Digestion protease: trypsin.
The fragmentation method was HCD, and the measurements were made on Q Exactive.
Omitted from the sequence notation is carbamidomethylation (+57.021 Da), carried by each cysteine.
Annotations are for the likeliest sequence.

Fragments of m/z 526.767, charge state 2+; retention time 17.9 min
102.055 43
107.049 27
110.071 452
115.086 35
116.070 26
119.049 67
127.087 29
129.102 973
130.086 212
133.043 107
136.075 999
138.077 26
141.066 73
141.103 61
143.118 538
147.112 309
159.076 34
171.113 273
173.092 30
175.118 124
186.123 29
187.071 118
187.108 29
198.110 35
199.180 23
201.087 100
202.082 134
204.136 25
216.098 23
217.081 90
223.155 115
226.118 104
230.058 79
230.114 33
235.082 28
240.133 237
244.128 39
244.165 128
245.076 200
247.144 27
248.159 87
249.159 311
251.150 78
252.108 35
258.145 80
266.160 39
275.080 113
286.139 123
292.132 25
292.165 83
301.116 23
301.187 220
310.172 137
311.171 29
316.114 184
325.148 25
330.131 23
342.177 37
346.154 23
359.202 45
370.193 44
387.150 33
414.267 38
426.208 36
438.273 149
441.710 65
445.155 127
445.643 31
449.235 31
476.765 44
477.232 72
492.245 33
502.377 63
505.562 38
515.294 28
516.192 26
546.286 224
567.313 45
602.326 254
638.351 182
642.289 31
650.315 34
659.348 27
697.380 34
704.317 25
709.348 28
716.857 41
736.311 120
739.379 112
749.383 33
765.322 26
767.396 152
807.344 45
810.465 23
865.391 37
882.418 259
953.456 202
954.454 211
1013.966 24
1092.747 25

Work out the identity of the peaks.
y(1) (147.112), y(2) (310.172), y(3) (438.273), y(4) (567.313), y(5) (638.351), y(6) (767.396), y(7) (882.418), y(7)^2 (441.710), y(8) (953.456), y(8)^2 (477.232), b(2) (171.113), b(3) (286.139), y(1)-H2O (129.102), y(1)-NH3 (130.086), y(2)-H2O (292.165), y(6)-H2O (749.383), y(7)-NH3 (865.391), a(2) (143.118), a(3) (258.145), internal ADE (316.114), internal EAE (330.131), internal ADEA (387.150), internal DEAE (445.155), internal AEKY (492.245), imm. E (102.055), imm. Y (136.075), y(8)+i (954.454)

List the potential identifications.
VADEAEKYK (confidence 99%)

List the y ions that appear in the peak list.
y1, y2, y3, y4, y5, y6, y7 and y8.